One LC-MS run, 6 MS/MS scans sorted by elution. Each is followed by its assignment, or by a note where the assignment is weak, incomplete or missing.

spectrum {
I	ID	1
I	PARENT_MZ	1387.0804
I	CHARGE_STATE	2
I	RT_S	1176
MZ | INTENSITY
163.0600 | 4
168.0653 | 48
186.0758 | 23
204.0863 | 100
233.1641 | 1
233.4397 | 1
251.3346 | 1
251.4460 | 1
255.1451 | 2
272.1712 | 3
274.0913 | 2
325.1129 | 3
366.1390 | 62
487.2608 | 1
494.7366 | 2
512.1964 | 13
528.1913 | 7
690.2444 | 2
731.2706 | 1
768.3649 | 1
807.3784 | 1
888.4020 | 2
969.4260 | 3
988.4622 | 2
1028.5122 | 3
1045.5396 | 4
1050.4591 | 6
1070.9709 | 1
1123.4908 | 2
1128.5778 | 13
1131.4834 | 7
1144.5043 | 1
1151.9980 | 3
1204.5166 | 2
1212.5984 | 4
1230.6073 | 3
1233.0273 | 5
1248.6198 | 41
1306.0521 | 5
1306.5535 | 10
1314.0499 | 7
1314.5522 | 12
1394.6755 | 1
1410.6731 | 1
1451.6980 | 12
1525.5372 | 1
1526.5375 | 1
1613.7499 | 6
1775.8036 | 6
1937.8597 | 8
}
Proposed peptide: FLPSN(+1727.61)GSAPR
Match confidence: very likely
Lower-ranked matches: nothing close
Modified residues: an N-glycan of composition HexNAc3Hex6Fuc1 on N5; Elemental formula: C112H181N17O63; Matched intensity: 76%
Annotation:
  168.07 oxonium HexNAc-2H2O
  186.08 oxonium HexNAc-H2O
  204.09 oxonium HexNAc
  233.16 a(2)
  255.15 y(2)-NH3
  272.17 y(2)
  366.14 oxonium HexHexNAc
  487.26 y(5)
  512.20 oxonium HexHexNAcFuc
  528.19 oxonium Hex2HexNAc
  768.36 y(8)-NH3
  807.38 Y3++
  888.40 Y4++
  969.43 Y5++
  1045.54 Y0
  1248.62 Y1
  1394.68 Y1+Fuc
  1451.70 Y2
  1613.75 Y3
  1775.80 Y4
  1937.86 Y5

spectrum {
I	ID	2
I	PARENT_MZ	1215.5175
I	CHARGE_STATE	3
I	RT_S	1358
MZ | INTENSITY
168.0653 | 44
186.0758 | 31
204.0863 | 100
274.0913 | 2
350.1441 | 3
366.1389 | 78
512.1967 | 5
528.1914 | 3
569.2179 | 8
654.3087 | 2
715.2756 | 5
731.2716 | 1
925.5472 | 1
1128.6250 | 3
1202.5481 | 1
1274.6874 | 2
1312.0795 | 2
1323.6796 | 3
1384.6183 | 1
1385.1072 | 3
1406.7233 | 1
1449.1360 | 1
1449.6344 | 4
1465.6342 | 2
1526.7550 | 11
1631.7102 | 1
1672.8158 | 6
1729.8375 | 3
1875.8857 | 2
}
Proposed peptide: unassigned

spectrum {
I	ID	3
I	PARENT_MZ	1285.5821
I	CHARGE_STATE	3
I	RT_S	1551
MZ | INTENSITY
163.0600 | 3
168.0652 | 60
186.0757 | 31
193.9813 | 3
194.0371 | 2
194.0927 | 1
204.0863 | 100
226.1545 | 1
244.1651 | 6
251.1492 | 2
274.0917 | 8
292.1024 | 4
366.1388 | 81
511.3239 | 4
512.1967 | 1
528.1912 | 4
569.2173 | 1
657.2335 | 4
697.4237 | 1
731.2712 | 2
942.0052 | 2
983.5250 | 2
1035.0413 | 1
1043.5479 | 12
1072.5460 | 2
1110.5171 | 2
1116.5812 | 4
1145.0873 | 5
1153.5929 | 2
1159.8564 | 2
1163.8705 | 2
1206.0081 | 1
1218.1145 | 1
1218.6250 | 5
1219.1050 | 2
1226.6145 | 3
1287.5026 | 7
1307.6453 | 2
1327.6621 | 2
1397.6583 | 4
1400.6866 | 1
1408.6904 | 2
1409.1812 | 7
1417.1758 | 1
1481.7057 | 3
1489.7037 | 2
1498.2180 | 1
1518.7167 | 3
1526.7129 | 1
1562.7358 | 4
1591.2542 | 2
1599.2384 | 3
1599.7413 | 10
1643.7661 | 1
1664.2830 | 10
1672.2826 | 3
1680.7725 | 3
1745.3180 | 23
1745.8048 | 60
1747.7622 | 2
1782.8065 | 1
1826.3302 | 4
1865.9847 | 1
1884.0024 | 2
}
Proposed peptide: LHINHNNLTESVGPLPK with an N-glycan of about 1972 Da, composition not settled
Match confidence: very likely
Lower-ranked matches: nothing close
Annotation:
  168.07 oxonium HexNAc-2H2O
  186.08 oxonium HexNAc-H2O
  204.09 oxonium HexNAc
  226.15 y(2)-H2O
  244.17 y(2)
  251.15 b(2)
  366.14 oxonium HexHexNAc
  511.32 y(5)
  512.20 oxonium HexHexNAcFuc
  528.19 oxonium Hex2HexNAc
  697.42 y(7)
  942.01 Y0++
  1043.55 Y1++
  1116.58 Y1+Fuc++
  1145.09 Y2++
  1218.11 Y2+Fuc++

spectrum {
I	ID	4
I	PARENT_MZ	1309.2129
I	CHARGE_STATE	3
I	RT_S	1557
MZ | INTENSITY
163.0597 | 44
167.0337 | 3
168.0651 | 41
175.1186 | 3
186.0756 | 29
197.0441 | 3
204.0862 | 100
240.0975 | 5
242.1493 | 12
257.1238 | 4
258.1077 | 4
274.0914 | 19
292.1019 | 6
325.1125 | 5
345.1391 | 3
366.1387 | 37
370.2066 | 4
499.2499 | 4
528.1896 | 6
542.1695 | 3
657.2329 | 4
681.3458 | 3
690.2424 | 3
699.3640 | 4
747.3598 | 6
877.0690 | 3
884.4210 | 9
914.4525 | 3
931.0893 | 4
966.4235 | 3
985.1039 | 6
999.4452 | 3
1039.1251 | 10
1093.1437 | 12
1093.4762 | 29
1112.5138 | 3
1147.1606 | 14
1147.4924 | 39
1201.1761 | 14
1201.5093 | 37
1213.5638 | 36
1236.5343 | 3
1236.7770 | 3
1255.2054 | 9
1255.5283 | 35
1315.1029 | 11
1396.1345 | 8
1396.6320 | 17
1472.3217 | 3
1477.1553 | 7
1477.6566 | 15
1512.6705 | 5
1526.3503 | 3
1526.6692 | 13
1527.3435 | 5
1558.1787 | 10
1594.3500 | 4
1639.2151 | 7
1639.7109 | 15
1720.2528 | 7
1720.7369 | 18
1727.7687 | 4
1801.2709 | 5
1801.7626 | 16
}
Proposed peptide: IQQESLGSAPLMGDDHPNASR with an N-glycan of about 1703 Da, composition not settled
Match confidence: very likely
Lower-ranked matches: nothing close
Annotation:
  168.07 oxonium HexNAc-2H2O
  175.12 y(1)
  186.08 oxonium HexNAc-H2O
  204.09 oxonium HexNAc
  240.10 int(QE-H2O)
  242.15 b(2)
  257.12 int(QQ)
  258.11 int(QE)
  345.14 int(QES)
  366.14 oxonium HexHexNAc
  370.21 b(3)
  499.25 b(4)
  528.19 oxonium Hex2HexNAc
  681.35 y(6)
  699.36 b(6)
  877.07 Y2+++
  914.45 b(9)
  931.09 Y3+++
  985.10 Y4+++
  1039.13 Y5+++
  1213.56 Y1++
  1315.10 Y2++
  1396.13 Y3++
  1396.63 Y3++ 13C
  1477.16 Y4++
  1477.66 Y4++ 13C
  1558.18 Y5++

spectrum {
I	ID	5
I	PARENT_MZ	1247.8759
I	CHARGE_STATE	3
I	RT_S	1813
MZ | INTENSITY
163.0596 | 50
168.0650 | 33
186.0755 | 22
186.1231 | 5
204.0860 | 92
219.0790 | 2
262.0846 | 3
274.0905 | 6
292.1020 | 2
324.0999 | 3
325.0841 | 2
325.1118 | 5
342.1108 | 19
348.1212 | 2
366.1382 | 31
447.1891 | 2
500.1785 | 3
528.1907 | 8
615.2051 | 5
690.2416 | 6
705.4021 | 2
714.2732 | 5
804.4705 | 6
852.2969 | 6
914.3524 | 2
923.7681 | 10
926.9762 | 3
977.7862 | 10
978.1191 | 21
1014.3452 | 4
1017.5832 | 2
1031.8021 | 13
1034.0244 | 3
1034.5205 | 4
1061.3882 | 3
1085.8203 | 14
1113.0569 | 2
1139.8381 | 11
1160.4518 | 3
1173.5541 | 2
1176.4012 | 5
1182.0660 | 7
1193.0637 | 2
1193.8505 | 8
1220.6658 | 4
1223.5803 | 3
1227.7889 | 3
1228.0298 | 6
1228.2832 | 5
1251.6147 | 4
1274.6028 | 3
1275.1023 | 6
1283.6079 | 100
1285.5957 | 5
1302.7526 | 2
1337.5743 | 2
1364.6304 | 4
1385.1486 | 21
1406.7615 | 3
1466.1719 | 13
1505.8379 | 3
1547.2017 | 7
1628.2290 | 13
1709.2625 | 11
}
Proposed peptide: LAGKPTHVNVSVVM(+15.99)AEVDGTC(+57.02)Y with an N-glycan of about 1378 Da, composition not settled
Match confidence: very likely
Lower-ranked matches: nothing close
Annotation:
  168.07 oxonium HexNAc-2H2O
  186.08 oxonium HexNAc-H2O
  186.12 int(GK)
  204.09 oxonium HexNAc
  219.08 int(M(+15.99)A)
  262.08 int(TC(+57.02))
  324.10 y(2)-H2O
  342.11 y(2)
  348.12 int(M(+15.99)AE)
  366.14 oxonium HexHexNAc
  447.19 int(VM(+15.99)AE)
  500.18 y(4)
  528.19 oxonium Hex2HexNAc
  615.21 y(5)
  705.40 b(7)
  714.27 y(6)
  804.47 b(8)
  914.35 y(8)
  923.77 Y2+++
  977.79 Y3+++
  978.12 Y3+++ 13C
  1017.58 b(10)
  1031.80 Y4+++
  1061.39 y(9)
  1085.82 Y5+++
  1160.45 y(10)
  1182.07 Y0++
  1283.61 Y1++
  1302.75 b(13)
  1385.15 Y2++
  1466.17 Y3++
  1547.20 Y4++
  1628.23 Y5++

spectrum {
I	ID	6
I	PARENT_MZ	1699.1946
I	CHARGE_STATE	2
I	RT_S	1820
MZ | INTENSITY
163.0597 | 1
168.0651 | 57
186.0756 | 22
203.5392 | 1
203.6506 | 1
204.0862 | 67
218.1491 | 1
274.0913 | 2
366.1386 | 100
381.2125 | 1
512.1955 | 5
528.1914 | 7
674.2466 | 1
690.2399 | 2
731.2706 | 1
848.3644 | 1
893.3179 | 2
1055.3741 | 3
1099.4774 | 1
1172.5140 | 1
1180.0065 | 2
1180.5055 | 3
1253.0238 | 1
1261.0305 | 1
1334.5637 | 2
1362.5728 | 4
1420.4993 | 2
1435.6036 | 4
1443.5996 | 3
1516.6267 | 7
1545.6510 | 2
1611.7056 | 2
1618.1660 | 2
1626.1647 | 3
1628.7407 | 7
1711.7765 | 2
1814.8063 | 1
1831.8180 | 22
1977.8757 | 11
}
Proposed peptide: VDLEDFEN(+1768.64)NTAYAK
Match confidence: very likely
Lower-ranked matches: nothing close
Modified residues: an N-glycan of composition HexNAc4Hex5Fuc1 on N8; Elemental formula: C139H217N21O76; Matched intensity: 86%
Annotation:
  168.07 oxonium HexNAc-2H2O
  186.08 oxonium HexNAc-H2O
  204.09 oxonium HexNAc
  218.15 y(2)
  366.14 oxonium HexHexNAc
  381.21 y(3)
  512.20 oxonium HexHexNAcFuc
  528.19 oxonium Hex2HexNAc
  848.36 b(7)
  1172.51 y(10)
  1180.01 Y4++
  1180.51 Y4++ 13C
  1261.03 Y5++
  1628.74 Y0
  1831.82 Y1
  1977.88 Y1+Fuc

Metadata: Protease: trypsin. Precursor fragmentation: HCD.